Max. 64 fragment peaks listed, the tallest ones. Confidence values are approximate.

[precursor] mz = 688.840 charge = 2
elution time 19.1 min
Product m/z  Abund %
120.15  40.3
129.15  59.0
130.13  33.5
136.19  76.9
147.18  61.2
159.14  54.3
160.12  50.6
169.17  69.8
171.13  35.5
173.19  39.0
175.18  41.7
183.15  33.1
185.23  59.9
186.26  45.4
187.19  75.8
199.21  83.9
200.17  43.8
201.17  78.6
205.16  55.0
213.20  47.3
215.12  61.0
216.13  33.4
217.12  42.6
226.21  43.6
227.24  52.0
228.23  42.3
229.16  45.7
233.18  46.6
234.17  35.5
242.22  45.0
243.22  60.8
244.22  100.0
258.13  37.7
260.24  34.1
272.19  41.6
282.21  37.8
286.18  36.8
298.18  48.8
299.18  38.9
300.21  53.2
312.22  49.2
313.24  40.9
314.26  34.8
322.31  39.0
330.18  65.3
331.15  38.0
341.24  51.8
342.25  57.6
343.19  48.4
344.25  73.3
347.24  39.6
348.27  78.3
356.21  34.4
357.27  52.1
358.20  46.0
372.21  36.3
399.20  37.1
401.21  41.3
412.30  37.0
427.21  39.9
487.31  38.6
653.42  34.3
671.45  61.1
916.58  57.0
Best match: MTDLGSATIENPK
Estimated probability: 99%
Could also be: none in contention
Mods: none; Theoretical neutral mass: 1375.6653 Da; Bond coverage: 6 of 12; Source protein: Glucose-induced degradation protein 8 homolog isoform X1 (409454, A0A7M7GVG1); Protein positions: 218-230
Marked peaks: 147.18 = y1, 244.22 = y2, 487.31 = y4, 916.58 = y9, 233.18 = b2, 348.27 = b3, 205.16 = a2

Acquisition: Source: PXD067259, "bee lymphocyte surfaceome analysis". Species sampled: Apis mellifera. Conditions of this sample: material: hemocytes; extract: cell-surface tryptic shaving peptides. Proteolysis was carried out with trypsin. Fragmentation: HCD; instrument: Orbitrap Exploris 240. Fragment tolerance: 0.5 m/z.